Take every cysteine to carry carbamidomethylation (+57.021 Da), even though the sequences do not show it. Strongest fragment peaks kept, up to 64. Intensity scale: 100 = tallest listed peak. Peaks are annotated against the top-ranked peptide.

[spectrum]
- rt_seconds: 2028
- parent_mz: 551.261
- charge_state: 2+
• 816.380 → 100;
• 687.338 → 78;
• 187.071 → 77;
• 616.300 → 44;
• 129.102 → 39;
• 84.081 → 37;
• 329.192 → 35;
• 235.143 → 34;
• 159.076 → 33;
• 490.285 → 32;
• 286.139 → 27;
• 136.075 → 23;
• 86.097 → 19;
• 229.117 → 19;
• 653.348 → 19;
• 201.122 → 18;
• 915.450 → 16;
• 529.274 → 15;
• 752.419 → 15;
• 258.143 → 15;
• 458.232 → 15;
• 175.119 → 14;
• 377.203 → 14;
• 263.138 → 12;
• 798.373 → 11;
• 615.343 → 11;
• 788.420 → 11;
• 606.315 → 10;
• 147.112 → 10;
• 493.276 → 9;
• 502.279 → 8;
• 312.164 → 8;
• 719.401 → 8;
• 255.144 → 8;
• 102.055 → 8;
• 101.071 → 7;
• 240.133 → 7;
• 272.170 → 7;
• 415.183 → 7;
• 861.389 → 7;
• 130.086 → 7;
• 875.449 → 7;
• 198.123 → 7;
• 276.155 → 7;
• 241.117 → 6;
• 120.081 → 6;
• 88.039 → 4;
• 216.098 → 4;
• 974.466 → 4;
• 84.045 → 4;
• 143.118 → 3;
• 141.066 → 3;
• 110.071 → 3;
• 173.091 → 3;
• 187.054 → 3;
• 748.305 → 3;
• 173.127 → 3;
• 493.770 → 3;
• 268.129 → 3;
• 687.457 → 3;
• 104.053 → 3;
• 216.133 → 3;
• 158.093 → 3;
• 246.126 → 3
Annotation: [(84.045, "E-H2O immonium"), (88.039, "a1"), (102.055, "E immonium"), (158.093, "y1-NH3"), (159.076, "a2"), (175.119, "y1"), (187.071, "b2"), (201.122, "int. VE-CO"), (229.117, "int. VE"), (255.144, "y2-NH3"), (258.143, "a3"), (268.129, "b3-H2O"), (272.170, "y2"), (286.139, "b3"), (312.164, "y3-NH3"), (329.192, "y3"), (415.183, "b4"), (458.232, "y4"), (529.274, "y5"), (616.300, "y6"), (687.338, "y7"), (798.373, "y8-H2O"), (816.380, "y8"), (915.450, "y9")]
Suggested sequence: DAVEASAEGPR, near certain
Modified residues: none; Calculated monoisotopic mass: 1100.5098 Da; Share of listed intensity explained: 58%; Bonds covered: 9 of 10; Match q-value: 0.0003; Source protein: Transcription factor E3 (Tfe3, Q64092); Species: Mus musculus; Residues the ladder does not order: D1-A2

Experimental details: Species of origin: Mus musculus. Sample details: strain: Pkd1 flox/flox; Pax8rtTA; TetOCre; material: primary kidney cell culture; extract: anti-Anks3 immunoprecipitate, 75 kDa gel band. enzyme=trypsin. Acquisition was done on Q Exactive Plus.